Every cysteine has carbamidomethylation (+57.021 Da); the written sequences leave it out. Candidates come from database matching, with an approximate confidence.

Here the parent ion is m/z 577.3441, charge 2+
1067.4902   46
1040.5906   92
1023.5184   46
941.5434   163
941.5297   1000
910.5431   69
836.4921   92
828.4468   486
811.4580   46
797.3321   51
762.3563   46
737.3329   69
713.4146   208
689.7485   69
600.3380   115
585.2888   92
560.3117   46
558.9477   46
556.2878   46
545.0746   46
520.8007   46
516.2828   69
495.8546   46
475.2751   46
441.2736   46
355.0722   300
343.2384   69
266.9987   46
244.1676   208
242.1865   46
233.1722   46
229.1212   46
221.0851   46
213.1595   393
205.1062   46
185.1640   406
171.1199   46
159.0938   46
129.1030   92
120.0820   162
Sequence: LVIDLEQVPK
Estimated confidence: 0.99
Elemental formula: C53H92N12O16
Calculated monoisotopic mass: 1152.6754 Da
Explained intensity: 63%
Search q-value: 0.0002
Order not shown by the fragments: E6-Q7, P9-K10
Assigned peaks: {"y1-H2O": 129.1030, "a2": 185.1640, "b2": 213.1595, "y2": 244.1676, "y3": 343.2384, "b4": 441.2736, "y9(2+)": 520.8007, "y5": 600.3380, "y6": 713.4146, "b7": 811.4580, "y7": 828.4468, "y8": 941.5297, "y9": 1040.5906}

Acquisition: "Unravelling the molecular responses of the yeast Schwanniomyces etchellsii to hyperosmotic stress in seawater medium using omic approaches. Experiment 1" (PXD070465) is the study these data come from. Schwanniomyces etchellsii was grown in freshwater-based (YPD) or seawater-based (SW-YPD) medium and sampled at different growth stages. Proteomes were compared to find molecular features behind its halotolerance. Sample details: organism: Schwanniomyces etchellsii; strain: CECT 11406; material: yeast cells. Proteins were digested with trypsin. MS used: TripleTOF 6600+.